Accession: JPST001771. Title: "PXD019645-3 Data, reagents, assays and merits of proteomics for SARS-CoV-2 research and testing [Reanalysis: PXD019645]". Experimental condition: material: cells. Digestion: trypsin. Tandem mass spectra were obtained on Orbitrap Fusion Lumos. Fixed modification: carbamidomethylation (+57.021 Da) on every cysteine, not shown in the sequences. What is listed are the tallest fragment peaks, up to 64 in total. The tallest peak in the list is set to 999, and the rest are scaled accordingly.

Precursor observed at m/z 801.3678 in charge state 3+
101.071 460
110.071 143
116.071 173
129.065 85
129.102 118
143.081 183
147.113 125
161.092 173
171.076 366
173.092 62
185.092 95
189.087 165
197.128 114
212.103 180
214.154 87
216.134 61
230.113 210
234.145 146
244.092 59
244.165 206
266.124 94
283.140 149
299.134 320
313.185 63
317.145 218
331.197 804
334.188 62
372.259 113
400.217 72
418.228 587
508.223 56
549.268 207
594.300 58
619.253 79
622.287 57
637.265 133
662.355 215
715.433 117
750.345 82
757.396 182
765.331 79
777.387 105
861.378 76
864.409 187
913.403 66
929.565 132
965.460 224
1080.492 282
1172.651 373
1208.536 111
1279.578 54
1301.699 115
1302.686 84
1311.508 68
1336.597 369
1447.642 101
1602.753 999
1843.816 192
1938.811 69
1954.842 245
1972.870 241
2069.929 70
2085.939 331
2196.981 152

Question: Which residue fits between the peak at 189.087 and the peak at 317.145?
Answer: A gap of 128.058 fits glutamine (Q), residue mass 128.059.

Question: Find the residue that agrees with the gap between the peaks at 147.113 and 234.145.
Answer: They sit 87.032 apart, and that matches serine (S) (residue mass 87.032).

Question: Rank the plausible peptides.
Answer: {"STQIENQHQGAQDTSDLMSPSK": 0.99}

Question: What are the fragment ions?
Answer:
147.113	y1
234.145	y2
331.197	y3
418.228	y4
549.268	y5
662.355	y6
777.387	y7
864.409	y8
965.460	y9
1080.492	y10
1208.536	y11
1279.578	y12
1336.597	y13
1843.816	y17
1972.870	y18
2085.939	y19
189.087	b2
317.145	b3
129.102	y1-H2O
216.134	y2-H2O
313.185	y3-H2O
400.217	y4-H2O
1447.642	y14-NH3
913.403	y17-H2O^2
1954.842	y18-H2O
2196.981	y20-NH3
171.076	b2-H2O
299.134	b3-H2O
161.092	a2
185.092	internal SP
244.092	internal EN
266.124	internal QH
508.223	internal NQHQ
101.071	imm(Q)
110.071	imm(H)
Probably co-isolated: GATAEGGETITEIKPK (2+, m/z 801.42): b2 129.065, b3 230.113, y2 244.165, y3 372.259, y6 715.433, y8 929.565, y11 1172.651, y12 1301.699